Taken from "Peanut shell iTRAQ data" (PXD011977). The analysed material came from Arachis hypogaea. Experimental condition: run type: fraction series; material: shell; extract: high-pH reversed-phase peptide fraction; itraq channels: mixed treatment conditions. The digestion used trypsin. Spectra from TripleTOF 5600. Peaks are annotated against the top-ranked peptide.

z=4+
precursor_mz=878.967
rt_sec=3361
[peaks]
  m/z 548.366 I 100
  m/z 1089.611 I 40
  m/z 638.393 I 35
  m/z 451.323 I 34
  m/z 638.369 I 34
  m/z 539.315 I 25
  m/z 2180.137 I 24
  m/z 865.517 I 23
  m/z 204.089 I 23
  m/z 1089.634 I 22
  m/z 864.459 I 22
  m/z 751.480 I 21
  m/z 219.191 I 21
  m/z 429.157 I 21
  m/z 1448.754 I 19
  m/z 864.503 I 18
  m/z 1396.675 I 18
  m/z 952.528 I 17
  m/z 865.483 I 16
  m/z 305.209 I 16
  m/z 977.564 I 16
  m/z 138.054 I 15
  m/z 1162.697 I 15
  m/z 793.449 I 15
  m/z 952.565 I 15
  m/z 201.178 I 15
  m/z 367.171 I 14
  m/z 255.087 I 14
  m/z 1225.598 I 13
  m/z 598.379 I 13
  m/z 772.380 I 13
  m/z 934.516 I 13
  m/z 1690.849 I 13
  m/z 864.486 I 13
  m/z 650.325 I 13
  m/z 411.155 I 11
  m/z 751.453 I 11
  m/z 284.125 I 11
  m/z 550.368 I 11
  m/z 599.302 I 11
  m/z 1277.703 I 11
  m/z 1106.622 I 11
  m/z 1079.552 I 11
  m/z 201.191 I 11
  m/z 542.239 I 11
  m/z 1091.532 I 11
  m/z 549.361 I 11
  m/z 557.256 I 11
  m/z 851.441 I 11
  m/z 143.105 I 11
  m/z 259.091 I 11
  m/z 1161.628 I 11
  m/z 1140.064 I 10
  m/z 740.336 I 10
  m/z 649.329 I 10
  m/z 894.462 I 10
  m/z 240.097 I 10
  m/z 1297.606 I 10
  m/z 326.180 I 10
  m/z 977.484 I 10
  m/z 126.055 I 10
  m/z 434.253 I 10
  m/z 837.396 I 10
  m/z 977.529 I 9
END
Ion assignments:
mz,ion
451.32,y(1) +K[+304.2054]
1690.85,y(13)
2180.14,y(18)
1140.06,y(19)^2 +V
793.45,b(4)
864.49,b(5) +A
977.56,b(6) +I
1106.62,b(7) +E
837.40,y(13)-17^2
Candidates, best first:
1. [+304.2054]-M[+15.9949]ILDAIEQVGGIYVVTADHGNAEDMVK[+304.2054] - strong, 90%
Theoretical neutral mass: 3511.8152 Da
Share of listed intensity explained: 14%
Bonds covered: 8 of 26
Neutral mass: 3511.839 Da